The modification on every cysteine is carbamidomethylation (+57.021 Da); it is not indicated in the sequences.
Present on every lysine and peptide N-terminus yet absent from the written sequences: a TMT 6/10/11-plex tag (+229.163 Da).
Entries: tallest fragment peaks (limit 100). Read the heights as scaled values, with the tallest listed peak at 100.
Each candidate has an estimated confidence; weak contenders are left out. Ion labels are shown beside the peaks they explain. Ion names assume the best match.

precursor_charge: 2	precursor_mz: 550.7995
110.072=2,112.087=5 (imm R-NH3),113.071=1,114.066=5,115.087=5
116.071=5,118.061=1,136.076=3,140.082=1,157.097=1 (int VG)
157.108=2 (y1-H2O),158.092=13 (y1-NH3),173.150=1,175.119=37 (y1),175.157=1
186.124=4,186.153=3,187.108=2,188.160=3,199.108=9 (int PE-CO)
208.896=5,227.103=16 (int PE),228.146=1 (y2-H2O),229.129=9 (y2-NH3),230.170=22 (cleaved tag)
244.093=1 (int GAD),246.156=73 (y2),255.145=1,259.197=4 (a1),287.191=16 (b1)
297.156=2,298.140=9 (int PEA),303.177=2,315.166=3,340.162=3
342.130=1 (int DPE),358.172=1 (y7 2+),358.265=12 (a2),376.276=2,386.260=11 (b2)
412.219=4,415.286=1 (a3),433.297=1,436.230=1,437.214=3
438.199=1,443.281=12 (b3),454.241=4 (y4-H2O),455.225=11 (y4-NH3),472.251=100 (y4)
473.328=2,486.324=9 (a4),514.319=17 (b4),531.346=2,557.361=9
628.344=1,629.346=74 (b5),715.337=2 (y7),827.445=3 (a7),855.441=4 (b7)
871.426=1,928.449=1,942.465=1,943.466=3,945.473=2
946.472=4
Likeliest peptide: GVGADPEAR
Posterior probability: 99%
Mods: only the fixed ones
Monoisotopic mass: 1099.5825 Da
Precursor mass error: +1.8 ppm
Explained intensity: 84%
Bonds covered: 7 of 8
Protein: Ribosomal RNA processing protein 1 homolog A (RRP1, P56182)
Residues: 395-403
Organism: Homo sapiens
Residues whose order the peaks leave open: P6-E7

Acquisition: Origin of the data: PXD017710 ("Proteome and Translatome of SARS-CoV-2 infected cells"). Sample species: Homo sapiens. Sample conditions: run type: fraction series; material: cells; fraction: 1. Digested with trypsin. The fragmentation method was HCD, and the measurements were made on Q Exactive HF.